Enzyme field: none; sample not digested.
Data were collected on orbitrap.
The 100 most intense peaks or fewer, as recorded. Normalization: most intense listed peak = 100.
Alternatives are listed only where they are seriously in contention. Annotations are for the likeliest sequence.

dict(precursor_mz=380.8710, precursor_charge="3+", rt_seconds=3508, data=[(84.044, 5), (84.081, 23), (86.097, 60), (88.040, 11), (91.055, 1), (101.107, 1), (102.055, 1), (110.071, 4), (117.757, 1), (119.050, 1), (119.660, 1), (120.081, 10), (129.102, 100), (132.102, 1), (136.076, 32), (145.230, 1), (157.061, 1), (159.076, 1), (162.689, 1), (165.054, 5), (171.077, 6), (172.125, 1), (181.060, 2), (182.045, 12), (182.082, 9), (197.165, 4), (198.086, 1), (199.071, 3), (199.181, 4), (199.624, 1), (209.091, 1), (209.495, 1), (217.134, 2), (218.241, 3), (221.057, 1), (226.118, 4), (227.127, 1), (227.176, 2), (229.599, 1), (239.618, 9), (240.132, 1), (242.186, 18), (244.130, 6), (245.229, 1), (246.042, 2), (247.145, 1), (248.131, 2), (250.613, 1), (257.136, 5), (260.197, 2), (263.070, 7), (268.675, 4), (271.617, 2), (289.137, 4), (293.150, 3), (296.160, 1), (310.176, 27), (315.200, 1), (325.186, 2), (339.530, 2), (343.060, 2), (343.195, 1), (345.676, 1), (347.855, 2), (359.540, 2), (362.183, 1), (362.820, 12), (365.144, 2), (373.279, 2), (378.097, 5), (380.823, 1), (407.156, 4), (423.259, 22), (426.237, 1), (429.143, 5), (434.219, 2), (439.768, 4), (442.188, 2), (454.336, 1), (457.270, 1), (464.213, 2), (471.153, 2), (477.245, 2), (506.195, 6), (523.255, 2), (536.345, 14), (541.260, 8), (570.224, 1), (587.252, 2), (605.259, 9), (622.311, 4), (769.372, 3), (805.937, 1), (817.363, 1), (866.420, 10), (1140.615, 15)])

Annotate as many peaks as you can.
84.081  immonium K-17
86.097  immonium L/I
88.040  a1
101.107  immonium K
136.076  immonium Y
182.082  y1
199.071  b2-64
263.070  b2
268.675  y4^2
293.150  y2-17
310.176  y2
359.540  precursor-64^3
378.097  b3
423.259  y3
439.768  y7^2
454.336  internal KVLL
506.195  b4
536.345  y4
541.260  b5-64
587.252  b5-18
605.259  b5

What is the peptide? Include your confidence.
1. DM[+15.9949]DKVLLKY (prob. 99%)

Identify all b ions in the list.
b2, b3, b4 and b5.

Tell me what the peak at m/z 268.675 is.
The peak at m/z 268.675 is y4^2: the last 4 residues (LLKY), charge 2+.

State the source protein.
Myocyte-specific enhancer factor 2A (MEF2A, Q02078), residues 61 to 69; it is shared, with other genes numbering 2.